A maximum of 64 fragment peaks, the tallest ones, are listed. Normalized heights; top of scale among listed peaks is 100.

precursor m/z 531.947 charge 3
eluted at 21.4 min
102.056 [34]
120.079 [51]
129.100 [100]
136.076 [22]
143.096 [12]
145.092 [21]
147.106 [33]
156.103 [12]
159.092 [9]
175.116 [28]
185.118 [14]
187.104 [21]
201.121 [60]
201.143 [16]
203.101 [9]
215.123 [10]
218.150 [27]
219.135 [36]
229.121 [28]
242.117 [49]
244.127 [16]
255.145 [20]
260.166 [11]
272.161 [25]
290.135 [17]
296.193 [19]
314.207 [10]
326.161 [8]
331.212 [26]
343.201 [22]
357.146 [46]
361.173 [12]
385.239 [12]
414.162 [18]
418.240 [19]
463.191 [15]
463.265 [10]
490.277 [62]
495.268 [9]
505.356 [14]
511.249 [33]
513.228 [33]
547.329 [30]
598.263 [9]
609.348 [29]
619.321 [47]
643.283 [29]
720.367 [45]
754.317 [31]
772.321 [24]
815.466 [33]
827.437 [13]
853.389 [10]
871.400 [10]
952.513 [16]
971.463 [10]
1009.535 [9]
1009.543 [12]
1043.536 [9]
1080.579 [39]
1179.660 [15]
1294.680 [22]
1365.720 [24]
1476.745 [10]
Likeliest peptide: VEADVAGHGQ(deam)EVLIR - 80%
Peak annotations: [(175.116, "y(1)"), (201.143, "y(3)^2"), (815.466, "y(7)"), (952.513, "y(8)"), (1009.543, "y(9)"), (1080.579, "y(10)"), (1179.660, "y(11)"), (1294.680, "y(12)"), (1365.720, "y(13)"), (229.121, "b(2)"), (1476.745, "y(14)-H2O"), (201.121, "a(2)"), (272.161, "a(3)"), (102.056, "E immonium")]

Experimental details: Peptides were produced with trypsin as the protease.